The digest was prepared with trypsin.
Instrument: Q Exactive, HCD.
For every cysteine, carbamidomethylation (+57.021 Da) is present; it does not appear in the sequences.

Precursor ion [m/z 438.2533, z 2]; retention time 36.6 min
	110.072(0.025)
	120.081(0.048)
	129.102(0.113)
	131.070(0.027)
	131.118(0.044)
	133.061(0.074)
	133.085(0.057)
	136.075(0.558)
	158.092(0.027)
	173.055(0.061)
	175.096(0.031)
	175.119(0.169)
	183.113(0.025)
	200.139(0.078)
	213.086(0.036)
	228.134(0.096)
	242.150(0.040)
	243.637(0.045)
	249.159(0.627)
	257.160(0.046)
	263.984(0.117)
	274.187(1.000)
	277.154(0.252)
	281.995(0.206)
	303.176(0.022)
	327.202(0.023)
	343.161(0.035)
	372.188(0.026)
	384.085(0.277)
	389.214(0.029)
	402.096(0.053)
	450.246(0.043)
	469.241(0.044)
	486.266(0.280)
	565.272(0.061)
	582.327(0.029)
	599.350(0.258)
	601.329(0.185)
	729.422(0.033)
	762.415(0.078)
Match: LYLPDVR
Confidence: 99%
Competing matches: none found
PTMs: none; Molecular formula: C41H66N10O11; Theoretical neutral mass: 874.4913 Da; Explained intensity: 66%; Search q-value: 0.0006; Stretches of unproven order: none
Marked peaks:
175.119,y1
274.187,y2
389.214,y3
486.266,y4
243.637,y4++
599.350,y5
762.415,y6
277.154,b2
158.092,y1-NH3
257.160,y2-NH3
372.188,y3-NH3
469.241,y4-NH3
582.327,y5-NH3
249.159,a2
213.086,PD internal
136.075,Imm-Y